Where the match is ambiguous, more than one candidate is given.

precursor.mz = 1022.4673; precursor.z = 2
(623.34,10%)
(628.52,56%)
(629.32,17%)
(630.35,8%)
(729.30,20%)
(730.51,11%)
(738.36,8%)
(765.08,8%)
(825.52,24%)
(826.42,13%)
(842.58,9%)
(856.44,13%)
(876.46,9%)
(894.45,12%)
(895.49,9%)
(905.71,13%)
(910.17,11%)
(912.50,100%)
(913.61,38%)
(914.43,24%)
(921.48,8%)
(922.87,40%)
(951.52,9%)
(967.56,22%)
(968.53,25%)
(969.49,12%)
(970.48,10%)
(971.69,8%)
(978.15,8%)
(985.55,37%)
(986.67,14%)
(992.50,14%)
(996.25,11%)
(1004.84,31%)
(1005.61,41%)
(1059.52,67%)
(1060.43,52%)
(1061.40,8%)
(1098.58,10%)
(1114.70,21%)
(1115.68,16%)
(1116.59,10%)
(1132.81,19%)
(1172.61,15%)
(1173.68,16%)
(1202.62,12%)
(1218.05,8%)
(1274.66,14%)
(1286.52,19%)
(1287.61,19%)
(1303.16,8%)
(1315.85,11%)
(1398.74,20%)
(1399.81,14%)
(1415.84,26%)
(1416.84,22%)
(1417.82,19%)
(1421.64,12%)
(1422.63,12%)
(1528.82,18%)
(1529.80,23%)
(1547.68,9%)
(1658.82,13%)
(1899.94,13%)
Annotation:
623.34	y6
738.36	y7
825.52	y8
912.50	y9
1059.52	y10
1172.61	y11
1528.82	y14
765.08	y14^2+
922.87	y16^2+
630.35	b5
985.55	b8
1421.64	b12
894.45	y9-H2O
967.56	b8-H2O
968.53	b8-NH3
1114.70	b9-H2O
1202.62	b10-NH3
826.42	y8 iso1
913.61	y9 iso1
969.49	b8-NH3 iso1
986.67	b8 iso1
1060.43	y10 iso1
1115.68	b9-H2O iso1
1422.63	b12 iso1
Peptide candidates:
  SLWENQNLFSSDSNSTSK [99%]
Modified residues: none | Matched intensity: 48% | Backbone bonds with an ion: 9 of 17 | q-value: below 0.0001

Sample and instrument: The study's record names Bathymodiolus thermophilus and Bathymodiolus azoricus. Recorded for this sample: material: gill tissue. Peptides were produced with trypsin as the protease. Fragment masses are of low resolution, good to about 0.5 m/z.